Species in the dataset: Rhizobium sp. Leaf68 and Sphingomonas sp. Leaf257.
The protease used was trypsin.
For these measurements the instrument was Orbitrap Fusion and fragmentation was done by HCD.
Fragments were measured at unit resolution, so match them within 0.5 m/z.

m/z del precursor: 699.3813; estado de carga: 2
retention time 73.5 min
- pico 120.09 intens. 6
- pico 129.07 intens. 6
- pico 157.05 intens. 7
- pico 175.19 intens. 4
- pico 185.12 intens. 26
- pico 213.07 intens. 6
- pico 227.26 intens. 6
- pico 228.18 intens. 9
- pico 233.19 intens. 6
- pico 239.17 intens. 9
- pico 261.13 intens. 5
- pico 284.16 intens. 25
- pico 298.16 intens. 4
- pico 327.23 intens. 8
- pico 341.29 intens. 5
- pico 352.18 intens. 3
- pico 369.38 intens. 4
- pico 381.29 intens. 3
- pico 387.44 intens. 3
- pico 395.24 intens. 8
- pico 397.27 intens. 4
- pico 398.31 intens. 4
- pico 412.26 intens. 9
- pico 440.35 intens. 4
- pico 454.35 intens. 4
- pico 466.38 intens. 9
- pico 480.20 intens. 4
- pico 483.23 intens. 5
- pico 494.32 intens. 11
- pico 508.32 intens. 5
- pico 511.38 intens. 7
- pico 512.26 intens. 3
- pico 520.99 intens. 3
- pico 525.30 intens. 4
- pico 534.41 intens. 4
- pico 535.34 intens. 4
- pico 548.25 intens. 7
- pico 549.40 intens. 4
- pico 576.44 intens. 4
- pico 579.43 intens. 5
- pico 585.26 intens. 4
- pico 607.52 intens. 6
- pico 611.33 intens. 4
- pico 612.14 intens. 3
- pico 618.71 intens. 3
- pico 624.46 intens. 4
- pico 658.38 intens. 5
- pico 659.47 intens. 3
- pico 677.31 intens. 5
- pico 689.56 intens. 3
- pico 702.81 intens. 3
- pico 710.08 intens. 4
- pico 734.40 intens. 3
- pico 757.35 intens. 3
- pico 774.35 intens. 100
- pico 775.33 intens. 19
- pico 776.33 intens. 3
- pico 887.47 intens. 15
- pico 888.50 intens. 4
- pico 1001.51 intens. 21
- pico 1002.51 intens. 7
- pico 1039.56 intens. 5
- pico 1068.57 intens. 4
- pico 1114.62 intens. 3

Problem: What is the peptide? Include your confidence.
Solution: LAVLNLPEGNAMR [0.99]

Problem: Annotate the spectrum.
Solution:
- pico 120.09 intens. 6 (?)
- pico 129.07 intens. 6 (?)
- pico 157.05 intens. 7 (?)
- pico 175.19 intens. 4 (y1)
- pico 185.12 intens. 26 (b2)
- pico 213.07 intens. 6 (?)
- pico 227.26 intens. 6 (?)
- pico 228.18 intens. 9 (?)
- pico 233.19 intens. 6 (?)
- pico 239.17 intens. 9 (?)
- pico 261.13 intens. 5 (?)
- pico 284.16 intens. 25 (b3)
- pico 298.16 intens. 4 (?)
- pico 327.23 intens. 8 (?)
- pico 341.29 intens. 5 (?)
- pico 352.18 intens. 3 (?)
- pico 369.38 intens. 4 (a4)
- pico 381.29 intens. 3 (?)
- pico 387.44 intens. 3 (?)
- pico 395.24 intens. 8 (?)
- pico 397.27 intens. 4 (b4)
- pico 398.31 intens. 4 (?)
- pico 412.26 intens. 9 (?)
- pico 440.35 intens. 4 (?)
- pico 454.35 intens. 4 (?)
- pico 466.38 intens. 9 (?)
- pico 480.20 intens. 4 (?)
- pico 483.23 intens. 5 (a5)
- pico 494.32 intens. 11 (b5-17)
- pico 508.32 intens. 5 (?)
- pico 511.38 intens. 7 (b5)
- pico 512.26 intens. 3 (b5 M+1)
- pico 520.99 intens. 3 (?)
- pico 525.30 intens. 4 (?)
- pico 534.41 intens. 4 (?)
- pico 535.34 intens. 4 (?)
- pico 548.25 intens. 7 (y5)
- pico 549.40 intens. 4 (?)
- pico 576.44 intens. 4 (?)
- pico 579.43 intens. 5 (?)
- pico 585.26 intens. 4 (?)
- pico 607.52 intens. 6 (?)
- pico 611.33 intens. 4 (?)
- pico 612.14 intens. 3 (?)
- pico 618.71 intens. 3 (?)
- pico 624.46 intens. 4 (b6)
- pico 658.38 intens. 5 (?)
- pico 659.47 intens. 3 (?)
- pico 677.31 intens. 5 (y6)
- pico 689.56 intens. 3 (?)
- pico 702.81 intens. 3 (?)
- pico 710.08 intens. 4 (?)
- pico 734.40 intens. 3 (?)
- pico 757.35 intens. 3 (y7-17)
- pico 774.35 intens. 100 (y7)
- pico 775.33 intens. 19 (y7 M+1)
- pico 776.33 intens. 3 (?)
- pico 887.47 intens. 15 (y8)
- pico 888.50 intens. 4 (y8 M+1)
- pico 1001.51 intens. 21 (y9)
- pico 1002.51 intens. 7 (y9 M+1)
- pico 1039.56 intens. 5 (?)
- pico 1068.57 intens. 4 (?)
- pico 1114.62 intens. 3 (y10)

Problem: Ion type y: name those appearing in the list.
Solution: y1, y5, y6, y7, y8, y9 and y10.

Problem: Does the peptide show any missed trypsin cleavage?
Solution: None were missed.

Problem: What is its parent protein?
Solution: Xanthine dehydrogenase family protein molybdopterin-binding subunit (N4G62_18065, A0ABU5LVH9, Sphingomonas sanguinis), residues 342 to 354; number of other genes with the same peptide: 4.